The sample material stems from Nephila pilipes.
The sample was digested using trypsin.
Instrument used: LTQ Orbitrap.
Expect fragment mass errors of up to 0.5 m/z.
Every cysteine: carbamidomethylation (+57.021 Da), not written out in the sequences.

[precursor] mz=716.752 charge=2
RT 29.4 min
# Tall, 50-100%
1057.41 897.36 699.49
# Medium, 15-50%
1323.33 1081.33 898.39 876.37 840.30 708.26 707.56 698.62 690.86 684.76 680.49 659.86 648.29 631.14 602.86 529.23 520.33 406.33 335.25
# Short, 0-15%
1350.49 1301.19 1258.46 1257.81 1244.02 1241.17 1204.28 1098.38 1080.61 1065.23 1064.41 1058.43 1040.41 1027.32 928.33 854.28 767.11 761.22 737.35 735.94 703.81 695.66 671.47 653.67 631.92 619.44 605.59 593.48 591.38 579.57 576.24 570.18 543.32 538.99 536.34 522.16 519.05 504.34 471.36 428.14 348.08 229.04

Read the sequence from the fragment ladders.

With m/z 716.752 and charge 2+, the precursor has a neutral mass of 1431.489 Da.

In the y series, reading runs from the C-terminus and begins at water plus a proton (19.018):
y2 335.25: +316.23 = a gap that could be C(+57.02) + R
y3 406.33: +71.08 = A
y4 520.33: +114.00 = N
y5 680.49: +160.16 = C(+57.02)
y6 840.30: +159.81 = C(+57.02)
y7 897.36: +57.06 = G
y8 1057.41: +160.05 = C(+57.02)
Taking the last y ion from MH+ leaves 375.09 = an unread stretch

b-ion ladder, read starting at the N-terminus, from a single proton (1.007):
b? 229.04: +228.03 = a gap that could be D + L/I, or E + V, or M + P, or N + N
b? 536.34: +307.30 = a gap that could be C(+57.02) + F, or C(+57.02) + M(+15.99)
b? 1027.32: +490.98 = an unread stretch
b? 1098.38: +71.06 = A
b? 1258.46: +160.08 = C(+57.02)
MH+ - H2O - last b ion: 156.03 = R

Across the two ladders, b 229.04 to the complement of y 1057.41: 147.05 = F

Reading, N- to C-terminus: <gap 228.03>FCGCCNACR (unresolved stretches are given as masses).

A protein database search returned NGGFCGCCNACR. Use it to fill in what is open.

NGG accounts for the 228.03 gap (calc. 228.086).
The peptide's calculated mass is 1431.490 Da.

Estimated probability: 0.99
Peaks accounted for: {"229.04": "b3", "335.25": "y2", "406.33": "y3", "520.33": "y4", "529.23": "y8++", "536.34": "b5", "576.24": "b6-NH3", "602.86": "y9++", "659.86": "y11++", "680.49": "y5", "840.30": "y6", "897.36": "y7", "898.39": "y7 isotope", "1027.32": "b9", "1040.41": "y8-NH3", "1057.41": "y8", "1058.43": "y8 isotope", "1081.33": "b10-NH3", "1098.38": "b10", "1258.46": "b11"}